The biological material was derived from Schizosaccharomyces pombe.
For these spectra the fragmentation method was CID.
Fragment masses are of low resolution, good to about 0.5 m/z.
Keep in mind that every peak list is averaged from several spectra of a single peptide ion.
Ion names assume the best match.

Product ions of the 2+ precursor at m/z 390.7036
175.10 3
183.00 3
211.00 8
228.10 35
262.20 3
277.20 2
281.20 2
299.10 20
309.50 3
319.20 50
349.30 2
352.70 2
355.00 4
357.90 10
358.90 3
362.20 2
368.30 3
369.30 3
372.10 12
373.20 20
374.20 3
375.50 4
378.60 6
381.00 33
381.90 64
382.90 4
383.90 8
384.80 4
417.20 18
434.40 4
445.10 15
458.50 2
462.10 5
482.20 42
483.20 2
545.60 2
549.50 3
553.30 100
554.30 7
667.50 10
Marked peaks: 175.10: y1 +R, 262.20: y2 +S, 319.20: y3 +G, 482.20: y4 +Y, 553.30: y5 +A, 667.50: y6 +N, 228.10: b2 +LN, 299.10: b3 +A, 462.10: b4 +Y, 211.00: b2-NH3, 281.20: b3-H2O, 445.10: b4-NH3, 381.90: parent-H2O(2+), 483.20: y4+i, 554.30: y5+i
Top hit: LNAYGSR - confident
Bond coverage: 6 of 6
Protein: ATP-dependent RNA helicase dbp3 (dbp3, Q10202)
Position in protein: 557-563
Species: Schizosaccharomyces pombe
Order not shown by the fragments: none